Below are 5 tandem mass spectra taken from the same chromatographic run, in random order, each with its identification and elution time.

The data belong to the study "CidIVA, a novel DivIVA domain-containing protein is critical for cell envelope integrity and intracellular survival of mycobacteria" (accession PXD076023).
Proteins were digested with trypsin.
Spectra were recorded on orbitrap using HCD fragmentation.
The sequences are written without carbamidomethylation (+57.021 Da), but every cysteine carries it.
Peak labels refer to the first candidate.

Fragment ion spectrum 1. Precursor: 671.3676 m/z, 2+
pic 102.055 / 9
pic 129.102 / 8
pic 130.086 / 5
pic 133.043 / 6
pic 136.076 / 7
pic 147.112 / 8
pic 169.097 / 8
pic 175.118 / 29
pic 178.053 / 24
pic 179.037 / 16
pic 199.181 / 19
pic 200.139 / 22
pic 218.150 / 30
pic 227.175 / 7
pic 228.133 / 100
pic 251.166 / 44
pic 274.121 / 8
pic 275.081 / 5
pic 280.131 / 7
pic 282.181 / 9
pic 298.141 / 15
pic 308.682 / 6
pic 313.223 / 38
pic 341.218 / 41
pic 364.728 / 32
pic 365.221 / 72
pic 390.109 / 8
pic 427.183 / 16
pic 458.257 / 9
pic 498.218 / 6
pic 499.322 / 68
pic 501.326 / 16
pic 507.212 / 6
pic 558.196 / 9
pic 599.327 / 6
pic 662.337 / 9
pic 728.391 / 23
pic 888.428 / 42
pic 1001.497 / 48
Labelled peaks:
y1 +K 147.112
y2 +A 218.150
y5 +PAI 499.322
y7 +ND 728.391
y8 +C 888.428
y9 +L 1001.497
b3 +GGI 228.133
b4 +I 341.218
y1-H2O 129.102
y1-NH3 130.086
y3-H2O 313.223
a3 200.139
internal PA 169.097
internal II-CO 199.181
internal II 227.175
internal LC 274.121
internal CN 275.081
internal PAI 282.181
internal CND 390.109
immonium C(cam) 133.043
ID: GGIILCNDPAIAK (90%)
tR = 59.8 min

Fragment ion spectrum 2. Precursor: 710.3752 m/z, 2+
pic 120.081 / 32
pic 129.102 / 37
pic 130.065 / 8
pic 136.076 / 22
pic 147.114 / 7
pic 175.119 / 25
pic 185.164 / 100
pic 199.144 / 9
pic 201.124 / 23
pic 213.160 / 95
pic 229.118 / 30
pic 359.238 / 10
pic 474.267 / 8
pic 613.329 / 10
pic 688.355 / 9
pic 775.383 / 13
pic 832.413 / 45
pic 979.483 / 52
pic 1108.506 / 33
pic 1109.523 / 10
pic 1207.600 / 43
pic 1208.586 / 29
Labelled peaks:
y1 +R 175.119
y3 +LA 359.238
y4 +D 474.267
y6 +VD 688.355
y7 +S 775.383
y8 +G 832.413
y9 +F 979.483
y10 +E 1108.506
y11 +V 1207.600
b2 +IV 213.160
a2 185.164
internal VV 199.144
internal VE-CO 201.124
internal VE 229.118
immonium F 120.081
ID: IVVEFGSVDDLAR (99%)
tR = 83.6 min

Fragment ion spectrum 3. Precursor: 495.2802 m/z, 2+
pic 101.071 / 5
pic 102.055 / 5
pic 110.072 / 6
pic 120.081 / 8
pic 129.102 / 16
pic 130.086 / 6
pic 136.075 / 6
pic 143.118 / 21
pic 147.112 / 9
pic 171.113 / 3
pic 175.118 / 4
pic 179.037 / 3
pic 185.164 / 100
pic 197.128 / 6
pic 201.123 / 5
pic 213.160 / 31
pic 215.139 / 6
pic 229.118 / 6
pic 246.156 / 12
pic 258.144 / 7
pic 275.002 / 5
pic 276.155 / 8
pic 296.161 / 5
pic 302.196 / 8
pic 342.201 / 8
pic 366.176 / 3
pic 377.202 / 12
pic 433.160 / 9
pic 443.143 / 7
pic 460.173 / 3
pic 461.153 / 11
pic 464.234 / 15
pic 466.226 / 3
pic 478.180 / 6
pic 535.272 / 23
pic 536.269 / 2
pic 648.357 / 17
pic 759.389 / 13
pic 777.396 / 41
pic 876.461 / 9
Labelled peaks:
y1 +K 147.112
y2 +E 276.155
y3 +T 377.202
y4 +S 464.234
y5 +A 535.272
y6 +I 648.357
y7 +E 777.396
y8 +V 876.461
b2 +LV 213.160
b3 +E 342.201
y1-H2O 129.102
y1-NH3 130.086
y2-H2O 258.144
y7-H2O 759.389
a2 185.164
internal VE-CO 201.123
internal VE 229.118
immonium E 102.055
ID: LVEIASTEK (99%)
tR = 29.8 min

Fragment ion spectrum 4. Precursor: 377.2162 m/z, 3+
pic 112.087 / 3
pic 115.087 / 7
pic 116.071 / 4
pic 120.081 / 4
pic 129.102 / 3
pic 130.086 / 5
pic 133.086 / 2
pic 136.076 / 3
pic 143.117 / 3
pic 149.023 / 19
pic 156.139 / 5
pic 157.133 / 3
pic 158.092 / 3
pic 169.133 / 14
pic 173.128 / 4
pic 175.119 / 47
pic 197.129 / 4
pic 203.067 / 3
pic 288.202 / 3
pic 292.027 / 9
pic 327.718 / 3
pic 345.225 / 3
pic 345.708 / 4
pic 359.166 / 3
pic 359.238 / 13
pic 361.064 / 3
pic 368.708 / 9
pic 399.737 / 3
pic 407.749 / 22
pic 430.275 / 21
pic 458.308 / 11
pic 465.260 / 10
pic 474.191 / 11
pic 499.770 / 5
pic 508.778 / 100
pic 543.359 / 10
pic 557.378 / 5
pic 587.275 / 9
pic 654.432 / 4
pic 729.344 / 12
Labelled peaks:
y1 +R 175.119
y2 +I 288.202
y3 +A 359.238
y4 +A 430.275
y5 +I 543.359
y7²⁺ +RD 407.749
y8²⁺ +D 465.260
y9²⁺ +S 508.778
b5 587.275
y1-NH3 158.092
y9-H2O²⁺ 499.770
a2 173.128
internal SD 203.067
internal SDR 359.166
internal SDRD 474.191
immonium R-NH3 112.087
ID: ISDRDIAAIR (99%)
Another precursor seems to contribute: VPVIVAR (2+), giving b2 197.129, y3 345.225, y4 458.308, y5 557.378, y6 654.432
tR = 35.7 min

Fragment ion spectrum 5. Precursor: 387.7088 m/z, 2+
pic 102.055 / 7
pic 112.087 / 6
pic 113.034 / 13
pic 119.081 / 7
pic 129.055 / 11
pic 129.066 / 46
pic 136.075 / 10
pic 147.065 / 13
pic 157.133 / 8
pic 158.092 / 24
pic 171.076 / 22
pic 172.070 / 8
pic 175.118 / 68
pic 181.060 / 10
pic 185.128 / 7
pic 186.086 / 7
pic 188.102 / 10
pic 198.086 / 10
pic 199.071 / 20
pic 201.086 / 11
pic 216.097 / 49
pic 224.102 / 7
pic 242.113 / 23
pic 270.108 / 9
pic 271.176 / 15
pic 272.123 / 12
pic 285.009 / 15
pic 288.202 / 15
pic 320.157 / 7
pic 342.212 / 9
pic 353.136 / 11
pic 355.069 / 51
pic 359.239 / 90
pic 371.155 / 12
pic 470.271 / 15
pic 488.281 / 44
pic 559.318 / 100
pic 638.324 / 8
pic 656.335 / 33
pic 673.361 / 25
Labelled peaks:
y1 +R 175.118
y2 +L 288.202
y3 +A 359.239
y4 +E 488.281
y5 +A 559.318
y6 +N 673.361
b2 +TN 216.097
y1-NH3 158.092
y2-NH3 271.176
y3-NH3 342.212
y4-H2O 470.271
y6-NH3 656.335
b2-H2O 198.086
b2-NH3 199.071
b3-NH3 270.108
a2 188.102
internal AL-CO 157.133
internal AL 185.128
internal NA 186.086
internal AE 201.086
internal AEA 272.123
immonium E 102.055
immonium R-NH3 112.087
ID: TNAEALR (99%)
tR = 14.4 min